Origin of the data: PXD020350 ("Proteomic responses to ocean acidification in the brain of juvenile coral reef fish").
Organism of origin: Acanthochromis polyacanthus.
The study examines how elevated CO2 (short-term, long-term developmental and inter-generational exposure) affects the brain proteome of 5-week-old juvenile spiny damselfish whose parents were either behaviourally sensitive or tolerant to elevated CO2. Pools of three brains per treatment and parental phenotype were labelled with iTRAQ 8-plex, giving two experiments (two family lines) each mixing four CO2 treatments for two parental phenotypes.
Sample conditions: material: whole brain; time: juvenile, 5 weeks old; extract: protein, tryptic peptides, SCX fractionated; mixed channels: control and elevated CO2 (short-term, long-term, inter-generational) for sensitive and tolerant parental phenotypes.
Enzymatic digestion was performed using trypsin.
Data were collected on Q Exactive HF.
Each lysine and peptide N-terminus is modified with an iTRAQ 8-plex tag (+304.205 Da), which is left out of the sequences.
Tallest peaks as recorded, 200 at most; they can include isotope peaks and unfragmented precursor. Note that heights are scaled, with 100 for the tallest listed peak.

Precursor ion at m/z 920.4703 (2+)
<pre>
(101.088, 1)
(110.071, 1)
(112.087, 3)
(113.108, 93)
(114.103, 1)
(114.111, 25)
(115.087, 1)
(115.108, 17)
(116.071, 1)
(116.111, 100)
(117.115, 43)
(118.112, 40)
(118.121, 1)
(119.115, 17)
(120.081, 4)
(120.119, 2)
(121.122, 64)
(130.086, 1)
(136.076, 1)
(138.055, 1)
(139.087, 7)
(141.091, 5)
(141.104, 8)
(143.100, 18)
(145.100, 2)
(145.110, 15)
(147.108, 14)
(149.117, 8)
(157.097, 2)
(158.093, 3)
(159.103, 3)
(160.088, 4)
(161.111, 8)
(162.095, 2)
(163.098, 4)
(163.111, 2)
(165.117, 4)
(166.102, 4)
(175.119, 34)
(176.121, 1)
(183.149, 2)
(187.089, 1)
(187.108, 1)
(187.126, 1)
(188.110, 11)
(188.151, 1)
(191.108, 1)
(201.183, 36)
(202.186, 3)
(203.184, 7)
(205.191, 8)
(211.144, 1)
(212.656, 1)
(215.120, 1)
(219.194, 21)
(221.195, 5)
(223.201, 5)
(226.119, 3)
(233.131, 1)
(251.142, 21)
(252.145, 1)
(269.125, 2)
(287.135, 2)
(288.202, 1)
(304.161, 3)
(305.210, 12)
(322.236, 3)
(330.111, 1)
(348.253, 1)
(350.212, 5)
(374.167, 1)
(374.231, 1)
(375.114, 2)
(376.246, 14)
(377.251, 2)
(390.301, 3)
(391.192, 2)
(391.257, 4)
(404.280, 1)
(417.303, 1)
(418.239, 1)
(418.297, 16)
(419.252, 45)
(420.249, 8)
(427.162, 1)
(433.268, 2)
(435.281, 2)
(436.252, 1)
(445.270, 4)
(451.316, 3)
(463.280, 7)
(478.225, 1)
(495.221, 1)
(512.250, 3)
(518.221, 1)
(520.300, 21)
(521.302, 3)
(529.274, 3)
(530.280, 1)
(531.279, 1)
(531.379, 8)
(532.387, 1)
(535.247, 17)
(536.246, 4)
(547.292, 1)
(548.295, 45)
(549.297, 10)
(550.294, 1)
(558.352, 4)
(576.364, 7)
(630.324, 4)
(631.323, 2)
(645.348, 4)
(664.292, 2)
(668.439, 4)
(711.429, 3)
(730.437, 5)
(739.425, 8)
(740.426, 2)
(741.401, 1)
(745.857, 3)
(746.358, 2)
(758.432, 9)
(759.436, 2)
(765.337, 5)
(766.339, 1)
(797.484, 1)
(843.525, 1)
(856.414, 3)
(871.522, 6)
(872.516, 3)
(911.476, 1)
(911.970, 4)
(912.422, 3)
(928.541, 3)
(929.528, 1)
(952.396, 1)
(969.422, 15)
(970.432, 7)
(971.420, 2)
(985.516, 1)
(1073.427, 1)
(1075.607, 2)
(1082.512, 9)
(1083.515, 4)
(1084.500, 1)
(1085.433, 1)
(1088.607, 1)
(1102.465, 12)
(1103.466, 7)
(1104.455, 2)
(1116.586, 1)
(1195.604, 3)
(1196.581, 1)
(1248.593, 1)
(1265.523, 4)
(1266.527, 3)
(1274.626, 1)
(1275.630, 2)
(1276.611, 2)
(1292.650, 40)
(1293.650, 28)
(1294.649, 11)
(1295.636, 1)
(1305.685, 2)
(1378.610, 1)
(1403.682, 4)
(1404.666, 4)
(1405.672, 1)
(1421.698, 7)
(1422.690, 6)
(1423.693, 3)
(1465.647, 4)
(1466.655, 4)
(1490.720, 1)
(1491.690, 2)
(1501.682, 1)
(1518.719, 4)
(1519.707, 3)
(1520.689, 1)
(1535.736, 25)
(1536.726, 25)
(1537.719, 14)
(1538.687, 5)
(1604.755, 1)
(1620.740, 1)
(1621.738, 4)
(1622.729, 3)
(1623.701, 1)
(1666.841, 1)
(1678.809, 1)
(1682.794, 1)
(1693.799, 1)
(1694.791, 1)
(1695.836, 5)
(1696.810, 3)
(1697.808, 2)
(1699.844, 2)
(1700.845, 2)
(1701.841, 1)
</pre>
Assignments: 175.12 is y1 +R; 304.16 is y2 +E; 391.19 is y3 +S; 478.23 is y4 +S; 535.25 is y5 +G; 664.29 is y6 +E; 765.34 is y7 +T; 912.42 is y8 +F; 969.42 is y9 +G; 1082.51 is y10 +L; 1195.60 is y11 +I; 1292.65 is y12 +P; 1421.70 is y13 +E; 419.25 is b1 +N; 548.30 is b2 +E; 645.35 is b3 +P; 758.43 is b4 +I; 871.52 is b5 +L; 928.54 is b6 +G; 1075.61 is b7 +F; 1305.69 is b9 +TE; 158.09 is y1-NH3; 287.14 is y2-NH3; 374.17 is y3-NH3; 518.22 is y5-NH3; 952.40 is y9-NH3; 1274.63 is y12-H2O; 1275.63 is y12-NH3; 1403.68 is y13-H2O; 1404.67 is y13-NH3; 741.40 is b4-NH3; 391.26 is a1; 520.30 is a2; 730.44 is a4; 843.53 is a5; 911.48 is precursor-H2O²⁺; 911.97 is precursor-NH3²⁺; 183.15 is internal PI-CO; 211.14 is internal PI; 112.09 is immonium R-NH3; 305.21 is cleaved tag; 113.11 is tag reporter; 114.10 is tag reporter; 114.11 is tag reporter; 115.11 is tag reporter; 116.11 is tag reporter; 117.12 is tag reporter; 118.11 is tag reporter; 118.12 is tag reporter; 119.12 is tag reporter; 120.12 is tag reporter; 121.12 is tag reporter; 176.12 is y1+i; 521.30 is a2+i; 536.25 is y5+i; 549.30 is b2+i; 759.44 is b4+i; 766.34 is y7+i; 970.43 is y9+i; 1083.52 is y10+i; 1293.65 is y12+i; 1294.65 is y12+2i; 1405.67 is y13-NH3+i; 1422.69 is y13+i; 1423.69 is y13+2i
Proposed sequence: NEPILGFTEGSSER
Posterior probability: 99%
Other contenders: none found
Mods: only the fixed ones
Calculated mass: 1838.9317 Da
Mass error: -3.1 ppm
Matched intensity: 59%
Cleavages seen: 13 of 13
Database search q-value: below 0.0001
Protein: Multifunctional fusion protein (A0A3Q1FNP5)
Protein's organism: Acanthochromis polyacanthus
Precursor neutral mass: 1838.926 Da
Order not fixed by the main ion series: none